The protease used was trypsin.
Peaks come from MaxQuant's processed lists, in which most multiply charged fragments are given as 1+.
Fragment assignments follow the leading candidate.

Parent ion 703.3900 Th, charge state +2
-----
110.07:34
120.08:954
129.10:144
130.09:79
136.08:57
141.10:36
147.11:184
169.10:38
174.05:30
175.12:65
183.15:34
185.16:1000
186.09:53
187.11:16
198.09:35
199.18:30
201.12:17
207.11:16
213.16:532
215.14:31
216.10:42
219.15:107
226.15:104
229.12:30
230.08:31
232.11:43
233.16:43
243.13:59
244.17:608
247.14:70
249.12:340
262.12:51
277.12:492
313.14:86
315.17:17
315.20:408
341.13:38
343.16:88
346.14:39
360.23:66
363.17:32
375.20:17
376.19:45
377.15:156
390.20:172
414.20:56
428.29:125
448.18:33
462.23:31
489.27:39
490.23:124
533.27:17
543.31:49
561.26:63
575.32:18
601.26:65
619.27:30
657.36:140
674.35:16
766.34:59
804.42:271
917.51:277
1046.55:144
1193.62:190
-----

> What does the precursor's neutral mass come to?
By the relation M = (m/z − 1.00728) × 2, M is 1404.765 Da.

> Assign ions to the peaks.
185.16 → a2
120.08 → imm. F
244.17 → y2
213.16 → b2
277.12 → internal FE
315.20 → y3
249.12 → internal FE-CO
917.51 → y8
804.42 → y7
1193.62 → y10
147.11 → y1
390.20 → internal FEL
377.15 → internal FND
129.10 → y1-H2O
1046.55 → y9
657.36 → y6
428.29 → y4
490.23 → internal LFND
219.15 → internal VF-CO
226.15 → y2-H2O
343.16 → internal NDI
130.09 → y1-NH3
247.14 → internal VF
360.23 → b3
243.13 → internal EL
414.20 → internal NDIA
262.12 → internal FN
543.31 → y5
376.19 → internal VFE
489.27 → b4
169.10 → internal AP
141.10 → internal AP-CO
215.14 → internal EL-CO
230.08 → internal ND
229.12 → internal DI
375.20 → internal LFN
201.12 → internal DI-CO

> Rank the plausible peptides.
1. LVFELFNDIAPK [99%]

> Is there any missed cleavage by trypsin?
The peptide contains none.

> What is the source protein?
peptidylprolyl isomerase (LOC118269677, A0A9R0F5N1, Spodoptera frugiperda), residues 28 to 39; it is shared, with other genes numbering 1.